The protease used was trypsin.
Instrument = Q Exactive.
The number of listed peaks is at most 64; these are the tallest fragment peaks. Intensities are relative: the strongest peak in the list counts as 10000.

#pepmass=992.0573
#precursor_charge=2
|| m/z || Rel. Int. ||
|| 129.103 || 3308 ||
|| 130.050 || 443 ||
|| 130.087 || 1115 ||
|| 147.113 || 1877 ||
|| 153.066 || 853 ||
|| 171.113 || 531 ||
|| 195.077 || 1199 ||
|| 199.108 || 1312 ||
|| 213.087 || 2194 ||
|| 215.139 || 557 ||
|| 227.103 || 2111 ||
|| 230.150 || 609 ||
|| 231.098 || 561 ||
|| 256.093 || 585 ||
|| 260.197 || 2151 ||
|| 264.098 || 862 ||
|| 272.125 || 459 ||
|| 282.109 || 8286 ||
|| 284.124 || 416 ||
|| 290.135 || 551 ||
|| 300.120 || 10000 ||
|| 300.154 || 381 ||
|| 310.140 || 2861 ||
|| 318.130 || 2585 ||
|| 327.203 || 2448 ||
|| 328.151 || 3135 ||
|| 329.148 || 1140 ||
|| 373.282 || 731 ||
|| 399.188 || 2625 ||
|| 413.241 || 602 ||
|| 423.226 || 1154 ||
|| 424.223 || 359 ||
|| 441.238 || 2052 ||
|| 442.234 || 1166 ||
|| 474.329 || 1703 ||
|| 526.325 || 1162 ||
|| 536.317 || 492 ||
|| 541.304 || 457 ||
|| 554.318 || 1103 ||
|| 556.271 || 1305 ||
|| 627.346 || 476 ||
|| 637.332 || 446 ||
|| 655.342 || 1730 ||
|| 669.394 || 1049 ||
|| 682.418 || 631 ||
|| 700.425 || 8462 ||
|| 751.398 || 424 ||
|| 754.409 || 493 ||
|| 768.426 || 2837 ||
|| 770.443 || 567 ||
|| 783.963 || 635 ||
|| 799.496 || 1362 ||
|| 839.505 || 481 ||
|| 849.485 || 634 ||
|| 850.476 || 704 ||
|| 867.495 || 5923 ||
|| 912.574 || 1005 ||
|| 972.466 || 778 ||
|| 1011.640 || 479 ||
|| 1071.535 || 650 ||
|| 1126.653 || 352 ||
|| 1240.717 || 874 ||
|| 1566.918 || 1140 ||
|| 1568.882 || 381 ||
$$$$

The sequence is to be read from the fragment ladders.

Converting the precursor at m/z 992.0573 (2+) to neutral mass gives 1982.100 Da.

y-ion ladder, read starting at the C-terminus, from H2O plus a proton (19.018):
y1 147.113: +128.095 = K
y2 260.197: +113.084 = L/I
y3 373.282: +113.085 = L/I
y4 474.329: +101.047 = T
y6 700.425: +226.096 = a gap that fits E + P (order open)
y7 799.496: +99.071 = V
y8 912.574: +113.078 = L/I
y9 1011.640: +99.066 = V
y11 1240.717: +229.077 = a gap that fits D + N (order open)
y? 1566.918: +326.201 = residues left unassigned
From the last y ion to the whole peptide (MH+): 416.19 = residues left unassigned

b-ion series, N-terminus onward, starting at 1.007 (a proton):
b1 130.050: +129.043 = maybe E
b2 231.098: +101.048 = T
b3 318.130: +87.032 = S
b? 972.466: +654.336 = residues left unassigned
b? 1071.535: +99.069 = V

From b 318.130, y 1566.918 and the neutral mass: 99.07 = V

Result: [129.043 Da]TSV[326.201 Da][229.077 Da]VLV[226.096 Da]TLLK, incomplete where a mass is shown. L stands for leucine or isoleucine, which have the same mass.

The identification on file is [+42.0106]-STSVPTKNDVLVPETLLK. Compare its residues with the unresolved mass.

[+42.0106]-S weighs 129.043, for the gap of 129.043.
PTK weighs 326.195, for the gap of 326.201.
ND weighs 229.070, for the gap of 229.077.
PE weighs 226.095, for the gap of 226.096.
Total: 1982.094 Da calculated, 1982.100 Da from the precursor.

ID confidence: 0.99
Assignments:
129.10  y1-H2O
130.05  b1
130.09  y1-NH3
147.11  y1
171.11  int. PT-CO
199.11  int. PT
213.09  b2-H2O
215.14  int. TL
227.10  int. PE
230.15  int. TK
231.10  b2
260.20  y2
290.14  a3
300.12  b3-H2O
310.14  int. PET-H2O
318.13  b3
327.20  int. PTK
328.15  int. PET
329.15  int. NDV
373.28  y3
399.19  b4-H2O
441.24  int. PETL
474.33  y4
554.32  int. PETLL
556.27  int. PTKND
655.34  int. PTKNDV
682.42  y6-H2O
700.43  y6
783.96  y14(2+)
799.50  y7
912.57  y8
972.47  b9
1011.64  y9
1071.54  b10
1240.72  y11
1566.92  y14